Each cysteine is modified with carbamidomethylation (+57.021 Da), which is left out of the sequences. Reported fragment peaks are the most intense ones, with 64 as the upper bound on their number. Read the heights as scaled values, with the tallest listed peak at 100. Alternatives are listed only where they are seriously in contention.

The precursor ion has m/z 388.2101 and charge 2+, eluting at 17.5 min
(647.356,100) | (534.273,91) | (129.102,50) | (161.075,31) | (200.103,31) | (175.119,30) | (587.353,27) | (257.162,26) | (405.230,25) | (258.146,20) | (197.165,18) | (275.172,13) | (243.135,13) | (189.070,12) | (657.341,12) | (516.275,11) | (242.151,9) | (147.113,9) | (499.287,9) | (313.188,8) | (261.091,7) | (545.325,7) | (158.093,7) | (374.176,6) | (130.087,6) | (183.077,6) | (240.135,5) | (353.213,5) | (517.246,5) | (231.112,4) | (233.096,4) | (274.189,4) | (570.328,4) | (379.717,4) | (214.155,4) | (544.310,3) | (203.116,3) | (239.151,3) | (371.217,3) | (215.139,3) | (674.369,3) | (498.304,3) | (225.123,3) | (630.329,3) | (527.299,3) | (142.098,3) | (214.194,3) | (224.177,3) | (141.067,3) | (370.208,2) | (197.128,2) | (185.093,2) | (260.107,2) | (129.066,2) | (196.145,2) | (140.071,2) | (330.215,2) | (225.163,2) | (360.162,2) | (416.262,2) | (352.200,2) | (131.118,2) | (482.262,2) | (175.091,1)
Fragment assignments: 147.113 = y1, 275.172 = y2, 534.273 = y5, 647.356 = y6, 242.151 = b2, 313.188 = b3, 370.208 = b4, 129.102 = y1-H2O, 130.087 = y1-NH3, 257.162 = y2-H2O, 258.146 = y2-NH3, 517.246 = y5-NH3, 630.329 = y6-NH3, 225.123 = b2-NH3, 352.200 = b4-H2O, 214.155 = a2, 260.107 = int. AGM
Call: QIAGMQK
Match confidence: very high
Theoretical neutral mass: 774.4058 Da
Backbone bonds with an ion: 6 of 6
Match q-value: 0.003
Taxon: Mus musculus
Neutral mass: 774.406 Da

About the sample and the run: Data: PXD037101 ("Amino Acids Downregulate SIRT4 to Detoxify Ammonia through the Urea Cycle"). Sample organism: Mus musculus. Conditions of this sample: material: liver; extract: carbamyl-lysine peptide immunoenrichment. Cleavage enzyme: trypsin. Mass spectrometer: Orbitrap Fusion Lumos. Fragmentation method: HCD.